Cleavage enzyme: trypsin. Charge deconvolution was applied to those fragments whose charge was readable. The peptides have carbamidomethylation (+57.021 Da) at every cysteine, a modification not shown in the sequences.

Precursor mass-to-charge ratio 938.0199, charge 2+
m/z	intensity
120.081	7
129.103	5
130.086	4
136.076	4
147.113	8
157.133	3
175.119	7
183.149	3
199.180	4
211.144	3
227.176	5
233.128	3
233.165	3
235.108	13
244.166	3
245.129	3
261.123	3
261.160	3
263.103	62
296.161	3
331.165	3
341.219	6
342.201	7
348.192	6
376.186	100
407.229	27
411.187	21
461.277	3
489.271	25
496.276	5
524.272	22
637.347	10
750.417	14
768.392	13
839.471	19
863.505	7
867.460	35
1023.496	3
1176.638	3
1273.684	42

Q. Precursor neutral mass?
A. It is 1874.025 Da, since (m/z − 1.00728) × 2 gives that value.

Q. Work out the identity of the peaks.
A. immonium F 120.081 | y1-18 129.103 | y1-17 130.086 | immonium Y 136.076 | y1 147.113 | int IP-28 183.149 | int IL-28 199.180 | int IP 211.144 | int IL 227.176 | int PY-28 233.128 | int FI-28 233.165 | a2 235.108 | int PF 245.129 | int PY 261.123 | int FI 261.160 | b2 263.103 | int PPT 296.161 | a3 348.192 | b3 376.186 | y3 407.229 | int PPTD 411.187 | a4 461.277 | b4 489.271 | int PPTDL 524.272 | y11^2 637.347 | y6 750.417 | y7 863.505 | y10 1176.638 | y11 1273.684

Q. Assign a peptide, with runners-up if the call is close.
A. DFILIPPTDLPFVPYK [0.99]

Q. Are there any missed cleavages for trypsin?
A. None present.

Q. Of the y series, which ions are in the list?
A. y1, y3, y6, y7, y10 and y11.

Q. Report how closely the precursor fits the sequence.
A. The error is +1.2 ppm relative to the theoretical m/z of 938.0188.